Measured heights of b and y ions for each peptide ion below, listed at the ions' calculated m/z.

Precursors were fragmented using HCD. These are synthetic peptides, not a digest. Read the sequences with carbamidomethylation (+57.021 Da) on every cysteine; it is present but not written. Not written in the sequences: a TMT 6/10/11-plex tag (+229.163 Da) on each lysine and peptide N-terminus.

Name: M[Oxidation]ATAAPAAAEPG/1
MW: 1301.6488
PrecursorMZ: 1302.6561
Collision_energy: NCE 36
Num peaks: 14
173.092 190 y_2
302.135 20 y_3
377.206 410 b_1
448.243 270 b_2
549.290 609 b_3
612.299 110 y_7
620.328 999 b_4
683.336 30 y_8
691.365 879 b_5
788.417 40 b_6
859.455 140 b_7
930.492 110 b_8
1001.529 50 b_9
1130.571 60 b_10

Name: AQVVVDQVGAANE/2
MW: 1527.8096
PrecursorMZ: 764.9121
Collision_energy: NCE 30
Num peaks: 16
148.060 90 y_1
262.103 589 y_2
333.140 210 y_3
404.178 50 y_4
461.199 110 y_5
528.334 400 b_3
560.267 90 y_6
627.403 999 b_4
688.326 20 y_7
726.471 939 b_5
841.498 569 b_6
969.557 859 b_7
1068.625 490 b_8
1125.646 220 b_9
1196.684 210 b_10
1267.721 120 b_11

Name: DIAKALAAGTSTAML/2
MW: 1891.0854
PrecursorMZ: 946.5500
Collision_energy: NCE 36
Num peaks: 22
132.102 23 y_1
263.142 221 y_2
334.180 12 y_3
345.197 430 b_1
458.281 174 b_2
529.318 174 b_3
571.371 999 b_7^2
606.889 801 b_8^2
635.400 697 b_9^2
685.924 767 b_10^2
729.440 767 b_11^2
779.964 616 b_12^2
815.482 511 b_13^2
881.003 163 b_14^2
886.576 186 b_4
957.613 209 b_5
1070.697 221 b_6
1141.734 174 b_7
1212.772 105 b_8
1269.793 46 b_9
1370.841 35 b_10
1457.873 12 b_11

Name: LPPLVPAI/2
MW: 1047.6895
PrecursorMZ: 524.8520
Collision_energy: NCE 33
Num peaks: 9
132.102 20 y_1
203.139 100 y_2
300.192 999 y_3
343.254 340 b_1
399.260 20 y_4
440.307 50 b_2
650.444 470 b_4
749.512 759 b_5
917.602 20 b_7

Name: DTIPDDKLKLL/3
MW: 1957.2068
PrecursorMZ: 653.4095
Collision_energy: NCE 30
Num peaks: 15
345.197 160 b_1
446.245 120 b_2
536.897 929 y_5^2
559.329 250 b_3
594.410 999 y_6^2
602.444 70 y_3
622.350 80 b_7^2
678.892 50 b_8^2
700.450 320 y_8^2
715.528 30 y_4
756.992 50 y_9^2
771.409 300 b_5
807.516 90 y_10^2
886.436 190 b_6
1399.892 10 y_8

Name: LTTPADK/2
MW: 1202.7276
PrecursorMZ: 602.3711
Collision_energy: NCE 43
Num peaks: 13
330.200 20 y_4^2
343.254 619 b_1
376.276 999 y_1
444.302 500 b_2
491.303 180 y_2
545.350 340 b_3
562.340 80 y_3
642.402 10 b_4
659.393 749 y_4
713.440 30 b_5
760.440 110 y_5
828.466 150 b_6
861.488 150 y_6

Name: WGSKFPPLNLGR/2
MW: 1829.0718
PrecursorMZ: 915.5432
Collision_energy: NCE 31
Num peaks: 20
175.119 370 y_1
232.140 170 y_2
345.224 90 y_3
416.250 360 b_1
459.267 200 y_4
473.271 120 b_2
560.303 60 b_3
572.352 60 y_5
635.895 90 y_9^2
669.404 160 y_6
686.413 80 b_8^2
707.922 400 y_11^2
743.435 450 b_9^2
766.457 999 y_7
799.977 140 b_10^2
828.487 310 b_11^2
913.525 340 y_8
917.561 470 b_4
1064.629 889 b_5
1414.837 480 y_11

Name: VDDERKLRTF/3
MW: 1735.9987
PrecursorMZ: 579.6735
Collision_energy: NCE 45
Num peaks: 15
166.086 100 y_1
267.134 60 y_2
329.239 190 b_1
423.235 50 y_3
444.266 549 b_2
447.292 30 y_5^2
525.343 100 y_6^2
536.319 50 y_4
559.292 999 b_3
589.864 290 y_7^2
647.377 70 y_8^2
657.893 90 b_7^2
688.335 70 b_4
844.436 30 b_5
893.577 30 y_5

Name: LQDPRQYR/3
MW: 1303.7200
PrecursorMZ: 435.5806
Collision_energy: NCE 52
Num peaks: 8
175.119 999 y_1
311.675 100 y_4^2
338.182 290 y_2
343.254 669 b_1
360.201 330 y_5^2
466.241 420 y_3
471.313 300 b_2
586.340 180 b_3

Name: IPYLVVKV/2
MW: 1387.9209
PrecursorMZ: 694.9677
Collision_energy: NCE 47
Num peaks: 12
343.254 999 b_1
440.307 110 b_2
475.344 639 y_2
574.413 519 y_3
603.370 160 b_3
673.481 230 y_4
716.454 130 b_4
786.565 110 y_5
815.523 60 b_5
914.591 20 b_6
949.628 40 y_6
1046.681 90 y_7

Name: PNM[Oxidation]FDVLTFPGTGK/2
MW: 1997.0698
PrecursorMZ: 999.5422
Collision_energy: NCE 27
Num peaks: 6
688.419 999 y_5
835.488 166 y_6
850.397 333 b_5
936.535 333 y_7
949.465 166 b_6
1148.688 166 y_9

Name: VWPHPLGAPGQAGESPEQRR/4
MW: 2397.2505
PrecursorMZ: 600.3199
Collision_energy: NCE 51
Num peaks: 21
175.119 310 y_1
329.239 999 b_1
343.191 20 y_5^2
375.218 90 b_4^2
386.707 50 y_6^2
423.745 20 b_5^2
451.228 10 y_7^2
459.279 40 y_3
479.739 10 y_8^2
480.287 10 b_6^2
508.798 40 b_7^2
515.318 879 b_2
544.316 30 b_8^2
607.797 20 y_11^2
612.371 50 b_3
656.324 50 y_12^2
685.374 20 y_5
720.353 10 y_14^2
749.430 80 b_4
772.406 20 y_6
1029.507 10 y_9

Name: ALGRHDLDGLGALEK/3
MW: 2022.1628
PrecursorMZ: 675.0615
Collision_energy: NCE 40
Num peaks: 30
301.207 270 b_1
314.211 160 b_4^2
376.276 999 y_1
382.740 70 b_5^2
414.291 190 b_2
440.254 849 b_6^2
458.787 70 y_7^2
471.313 110 b_3
496.796 80 b_7^2
505.318 549 y_2
554.309 979 b_8^2
582.820 250 b_9^2
618.402 340 y_3
627.414 150 b_4
639.362 130 b_10^2
667.873 390 b_11^2
703.391 290 b_12^2
746.461 519 y_5
759.933 90 b_13^2
824.454 100 b_14^2
859.545 80 y_6
861.989 70 y_14^2
879.500 160 b_6
916.567 569 y_7
1031.593 110 y_8
1107.611 220 b_8
1144.677 130 y_9
1164.632 80 b_9
1334.738 60 b_11
1405.775 40 b_12

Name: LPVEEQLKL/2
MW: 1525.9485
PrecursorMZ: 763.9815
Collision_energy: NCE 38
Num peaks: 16
343.254 999 b_1
440.307 50 b_2
489.360 230 y_2
539.375 60 b_3
592.858 60 y_8^2
602.444 150 y_3
668.418 70 b_4
698.434 120 b_8^2
730.502 120 y_4
797.461 60 b_5
859.545 100 y_5
925.519 80 b_6
988.588 110 y_6
1038.603 60 b_7
1087.656 40 y_7
1184.709 699 y_8